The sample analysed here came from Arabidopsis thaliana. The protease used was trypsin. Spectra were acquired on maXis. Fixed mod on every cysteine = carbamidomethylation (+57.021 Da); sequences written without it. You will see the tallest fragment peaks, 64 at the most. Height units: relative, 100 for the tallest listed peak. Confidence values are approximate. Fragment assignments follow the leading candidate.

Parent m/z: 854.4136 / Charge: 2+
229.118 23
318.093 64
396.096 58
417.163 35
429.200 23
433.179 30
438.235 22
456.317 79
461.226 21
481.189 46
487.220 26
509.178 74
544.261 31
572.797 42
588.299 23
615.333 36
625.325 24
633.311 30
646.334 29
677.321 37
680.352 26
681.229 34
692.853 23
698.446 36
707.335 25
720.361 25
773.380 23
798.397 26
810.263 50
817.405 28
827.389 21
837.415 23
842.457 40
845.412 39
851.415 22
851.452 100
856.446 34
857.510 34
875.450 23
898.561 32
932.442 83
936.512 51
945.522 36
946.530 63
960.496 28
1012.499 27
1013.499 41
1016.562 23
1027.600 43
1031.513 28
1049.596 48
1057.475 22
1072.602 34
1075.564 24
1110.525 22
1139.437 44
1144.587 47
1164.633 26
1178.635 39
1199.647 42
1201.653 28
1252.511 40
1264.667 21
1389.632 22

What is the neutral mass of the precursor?
Taking the proton mass 1.00728 off the m/z and then multiplying by 2 gives 1706.813 Da.

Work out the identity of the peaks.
{"y5": 680.352, "y6 +H": 817.405, "y7 +D": 932.442, "y8 +V": 1031.513, "y9 +L": 1144.587, "y9^2": 572.797, "y10^2 +F": 646.334, "b3 +DSD": 318.093, "b4 +V": 417.163, "b6 +FL": 677.321, "y8-18": 1013.499, "prec-18^2": 845.412}

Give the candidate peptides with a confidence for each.
DSDVFLVDHAWTFR - near certain

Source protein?
Uncharacterized protein T5M16.14 (T5M16.14, Q9CAQ1), residues 69 to 82 (not unique: other genes encoding it, 4).

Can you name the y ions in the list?
y5, y6, y7, y8, y9 and y10.

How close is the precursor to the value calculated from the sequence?
Since the calculated m/z is 854.4099, the error works out to +4.3 ppm.